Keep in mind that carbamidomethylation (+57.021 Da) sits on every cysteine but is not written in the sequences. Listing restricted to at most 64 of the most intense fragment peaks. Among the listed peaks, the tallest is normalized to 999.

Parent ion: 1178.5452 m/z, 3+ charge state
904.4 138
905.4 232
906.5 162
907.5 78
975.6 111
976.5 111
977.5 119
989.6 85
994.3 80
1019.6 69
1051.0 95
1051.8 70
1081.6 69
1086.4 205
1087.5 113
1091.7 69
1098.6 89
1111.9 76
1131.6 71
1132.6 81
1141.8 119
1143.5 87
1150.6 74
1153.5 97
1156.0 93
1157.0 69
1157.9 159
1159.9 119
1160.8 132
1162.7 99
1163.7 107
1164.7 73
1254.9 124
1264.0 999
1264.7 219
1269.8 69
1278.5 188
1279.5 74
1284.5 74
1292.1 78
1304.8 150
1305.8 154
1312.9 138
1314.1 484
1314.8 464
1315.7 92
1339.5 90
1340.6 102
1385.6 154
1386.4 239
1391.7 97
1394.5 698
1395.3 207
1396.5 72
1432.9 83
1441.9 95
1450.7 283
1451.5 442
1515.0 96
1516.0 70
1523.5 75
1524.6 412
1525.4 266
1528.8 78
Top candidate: IGSDIFLCTPDNVDVSGTISELISEDEHQRW isolated at M+1
Assignment confidence: tentative, 60%
Also possible: IGSDIFLCTPDN(deam)VDVSGTISELISEDEHQRW, speculative, 20%; anything else, speculative, 20%
Peak assignments for the first candidate:
904.4 138 ?
905.4 232 ?
906.5 162 ?
907.5 78 ?
975.6 111 ?
976.5 111 ?
977.5 119 ?
989.6 85 ?
994.3 80 ?
1019.6 69 ?
1051.0 95 y18^2
1051.8 70 ?
1081.6 69 ?
1086.4 205 y8
1087.5 113 y8 13C
1091.7 69 ?
1098.6 89 ?
1111.9 76 ?
1131.6 71 ?
1132.6 81 ?
1141.8 119 ?
1143.5 87 ?
1150.6 74 ?
1153.5 97 ?
1156.0 93 ?
1157.0 69 ?
1157.9 159 y20^2
1159.9 119 ?
1160.8 132 ?
1162.7 99 ?
1163.7 107 ?
1164.7 73 ?
1254.9 124 ?
1264.0 999 y22^2
1264.7 219 ?
1269.8 69 ?
1278.5 188 ?
1279.5 74 ?
1284.5 74 ?
1292.1 78 ?
1304.8 150 ?
1305.8 154 ?
1312.9 138 ?
1314.1 484 y23^2
1314.8 464 ?
1315.7 92 ?
1339.5 90 ?
1340.6 102 ?
1385.6 154 ?
1386.4 239 ?
1391.7 97 ?
1394.5 698 y24^2
1395.3 207 ?
1396.5 72 ?
1432.9 83 ?
1441.9 95 ?
1450.7 283 y25^2
1451.5 442 ?
1515.0 96 ?
1516.0 70 ?
1523.5 75 ?
1524.6 412 y26^2
1525.4 266 ?
1528.8 78 y12

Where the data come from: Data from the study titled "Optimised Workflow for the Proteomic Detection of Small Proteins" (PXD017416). The sample material stems from Bacillus subtilis subsp. subtilis str. 168. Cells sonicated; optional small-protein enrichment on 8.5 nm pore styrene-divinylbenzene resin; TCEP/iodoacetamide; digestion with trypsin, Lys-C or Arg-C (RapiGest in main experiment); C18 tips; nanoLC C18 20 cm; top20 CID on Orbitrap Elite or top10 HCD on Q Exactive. Sample details: strain: 168 trp+; material: cells (intracellular proteins); extract: Arg-C digest; method: LTQ Orbitrap Elite, CID. Proteins were cut into peptides with trypsin. Acquired with CID fragmentation. Fragments were measured at unit resolution, so match them within 0.5 m/z.